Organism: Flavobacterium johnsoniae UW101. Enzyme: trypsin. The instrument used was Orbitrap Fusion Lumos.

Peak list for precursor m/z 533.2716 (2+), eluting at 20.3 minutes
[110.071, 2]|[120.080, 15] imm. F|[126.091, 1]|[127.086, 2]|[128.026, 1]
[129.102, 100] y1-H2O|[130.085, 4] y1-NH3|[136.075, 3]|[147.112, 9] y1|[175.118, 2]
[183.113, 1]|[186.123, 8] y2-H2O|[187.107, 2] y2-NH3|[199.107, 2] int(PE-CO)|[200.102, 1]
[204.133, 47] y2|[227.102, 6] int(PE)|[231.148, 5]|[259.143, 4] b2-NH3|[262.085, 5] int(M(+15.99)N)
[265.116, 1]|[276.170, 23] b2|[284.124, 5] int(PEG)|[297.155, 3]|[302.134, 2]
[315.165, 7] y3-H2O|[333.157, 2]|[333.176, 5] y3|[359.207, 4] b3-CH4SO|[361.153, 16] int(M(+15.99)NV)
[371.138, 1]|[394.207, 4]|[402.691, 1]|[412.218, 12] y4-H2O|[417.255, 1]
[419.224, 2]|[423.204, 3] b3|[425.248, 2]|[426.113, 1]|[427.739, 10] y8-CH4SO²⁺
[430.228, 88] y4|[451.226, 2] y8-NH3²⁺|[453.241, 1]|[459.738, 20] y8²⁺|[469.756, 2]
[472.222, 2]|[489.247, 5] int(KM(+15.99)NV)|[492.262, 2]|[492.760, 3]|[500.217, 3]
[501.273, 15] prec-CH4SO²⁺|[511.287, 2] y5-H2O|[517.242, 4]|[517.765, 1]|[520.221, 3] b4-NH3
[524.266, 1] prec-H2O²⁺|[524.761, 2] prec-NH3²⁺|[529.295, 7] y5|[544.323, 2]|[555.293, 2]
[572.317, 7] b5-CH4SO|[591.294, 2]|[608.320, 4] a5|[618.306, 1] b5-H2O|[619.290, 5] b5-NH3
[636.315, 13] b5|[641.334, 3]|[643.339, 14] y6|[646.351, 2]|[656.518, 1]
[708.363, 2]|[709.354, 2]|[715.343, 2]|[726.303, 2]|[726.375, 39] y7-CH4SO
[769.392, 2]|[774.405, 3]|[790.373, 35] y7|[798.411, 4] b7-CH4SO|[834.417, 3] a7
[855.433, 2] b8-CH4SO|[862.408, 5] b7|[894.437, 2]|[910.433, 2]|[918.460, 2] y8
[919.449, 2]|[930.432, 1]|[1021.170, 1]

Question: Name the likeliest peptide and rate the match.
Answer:
1) FKM(+15.99)NVPEGK - secure